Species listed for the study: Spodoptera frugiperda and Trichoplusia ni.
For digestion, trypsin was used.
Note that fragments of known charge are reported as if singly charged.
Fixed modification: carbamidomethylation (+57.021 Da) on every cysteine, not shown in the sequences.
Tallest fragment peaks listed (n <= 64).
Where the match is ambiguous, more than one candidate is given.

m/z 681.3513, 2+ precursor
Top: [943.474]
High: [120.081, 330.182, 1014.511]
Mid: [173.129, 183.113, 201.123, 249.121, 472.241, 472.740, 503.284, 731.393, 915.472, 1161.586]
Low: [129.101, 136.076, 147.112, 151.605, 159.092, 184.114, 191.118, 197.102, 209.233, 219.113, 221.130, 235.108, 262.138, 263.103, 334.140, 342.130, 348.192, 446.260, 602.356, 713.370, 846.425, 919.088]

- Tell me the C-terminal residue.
  K = lysine.

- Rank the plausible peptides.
  VTFAPDEVGLADK
Assignment confidence: firm, 99%

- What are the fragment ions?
  943.474 (y9) | 330.182 (b3-18) | 1014.511 (y10) | 120.081 (Imm-F) | 1161.586 (y11) | 503.284 (y5) | 472.241 (y9^2+) | 173.129 (a2) | 201.123 (b2) | 183.113 (b2-18) | 731.393 (y7) | 249.121 (int. TF) | 221.130 (int. TF-28) | 191.118 (int. FA-28) | 348.192 (b3) | 846.425 (y8) | 342.130 (int. PDE) | 602.356 (y6) | 446.260 (y4) | 262.138 (y2) | 147.112 (y1) | 129.101 (y1-18) | 219.113 (int. FA)

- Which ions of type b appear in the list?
  b2 and b3.

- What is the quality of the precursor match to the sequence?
  theoretical_mz=681.3510; error=+0.4 ppm.

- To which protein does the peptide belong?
  Cytochrome c oxidase assembly factor 5 (LOC113505803, A0A7E5WUB9, Trichoplusia ni), residues 2 to 14.